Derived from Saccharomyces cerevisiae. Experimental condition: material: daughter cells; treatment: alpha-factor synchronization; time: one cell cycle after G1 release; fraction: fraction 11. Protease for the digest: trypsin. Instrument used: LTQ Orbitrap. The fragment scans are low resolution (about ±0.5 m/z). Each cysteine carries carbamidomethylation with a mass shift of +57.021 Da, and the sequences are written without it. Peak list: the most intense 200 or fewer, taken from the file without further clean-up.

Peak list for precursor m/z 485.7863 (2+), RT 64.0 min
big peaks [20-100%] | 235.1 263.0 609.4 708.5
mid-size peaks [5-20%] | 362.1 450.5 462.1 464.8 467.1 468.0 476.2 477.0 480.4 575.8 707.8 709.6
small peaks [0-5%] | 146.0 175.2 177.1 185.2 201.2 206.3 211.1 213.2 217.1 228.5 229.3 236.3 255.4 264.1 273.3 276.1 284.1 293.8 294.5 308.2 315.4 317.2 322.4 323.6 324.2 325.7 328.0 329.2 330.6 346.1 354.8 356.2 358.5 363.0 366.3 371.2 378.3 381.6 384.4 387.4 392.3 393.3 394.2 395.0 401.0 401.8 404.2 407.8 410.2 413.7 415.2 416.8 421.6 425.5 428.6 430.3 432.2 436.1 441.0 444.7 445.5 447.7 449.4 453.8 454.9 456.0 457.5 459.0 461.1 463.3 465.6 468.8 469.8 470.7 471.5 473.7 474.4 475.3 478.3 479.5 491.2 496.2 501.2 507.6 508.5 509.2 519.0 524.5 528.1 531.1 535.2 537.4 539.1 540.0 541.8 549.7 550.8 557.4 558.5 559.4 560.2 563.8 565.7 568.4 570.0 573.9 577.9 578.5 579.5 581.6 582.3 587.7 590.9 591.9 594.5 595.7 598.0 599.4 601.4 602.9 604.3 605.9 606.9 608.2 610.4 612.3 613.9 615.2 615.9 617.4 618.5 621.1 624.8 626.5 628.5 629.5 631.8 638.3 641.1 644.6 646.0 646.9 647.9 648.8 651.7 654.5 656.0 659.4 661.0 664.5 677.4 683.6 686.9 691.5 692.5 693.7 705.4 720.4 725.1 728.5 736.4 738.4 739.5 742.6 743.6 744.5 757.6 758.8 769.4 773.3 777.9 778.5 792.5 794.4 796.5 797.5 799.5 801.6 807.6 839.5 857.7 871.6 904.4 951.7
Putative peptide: VYVESVLR[Label:13C(6)] - 99%
PTMs: a heavy SILAC label on R8
Calculated mass: 969.5591 Da
Matched intensity: 48%
Backbone bonds with an ion: 5 of 7
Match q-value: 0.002
From protein: V-type proton ATPase subunit C (VMA5, P31412)
Location: 311-318
Measured neutral mass: 969.558 Da
Order taken from the database: V6-R8
Assignments: [(235.1, "a2"), (263.0, "b2"), (362.1, "b3"), (363.0, "b3 M+1"), (393.3, "y3"), (394.2, "y3 M+1"), (477.0, "precursor-H2O^2+"), (480.4, "y4"), (609.4, "y5"), (610.4, "y5 M+1"), (708.5, "y6"), (709.6, "y6 M+1"), (871.6, "y7")]